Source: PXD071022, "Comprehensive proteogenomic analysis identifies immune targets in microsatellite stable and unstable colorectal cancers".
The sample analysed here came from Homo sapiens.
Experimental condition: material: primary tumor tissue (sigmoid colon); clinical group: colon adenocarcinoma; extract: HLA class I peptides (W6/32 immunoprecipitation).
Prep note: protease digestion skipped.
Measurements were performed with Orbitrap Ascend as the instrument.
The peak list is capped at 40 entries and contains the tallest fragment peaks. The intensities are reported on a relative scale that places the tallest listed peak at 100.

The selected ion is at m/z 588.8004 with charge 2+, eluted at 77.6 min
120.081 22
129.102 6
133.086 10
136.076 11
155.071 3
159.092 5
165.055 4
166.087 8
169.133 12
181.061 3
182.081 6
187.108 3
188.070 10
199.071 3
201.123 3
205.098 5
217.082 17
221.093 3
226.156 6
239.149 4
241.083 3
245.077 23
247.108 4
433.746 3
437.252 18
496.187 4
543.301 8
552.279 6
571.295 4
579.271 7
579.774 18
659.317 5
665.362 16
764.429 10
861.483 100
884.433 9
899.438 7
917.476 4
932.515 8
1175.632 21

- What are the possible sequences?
  DEAPVLDVRY
Conf.: very high, 99%

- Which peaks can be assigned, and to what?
  y7: 861.483
b2: 245.077
y3: 437.252
a2: 217.082
y5: 665.362
imm. Y: 136.076
y6: 764.429
y8: 932.515
y1: 182.081
y4: 552.279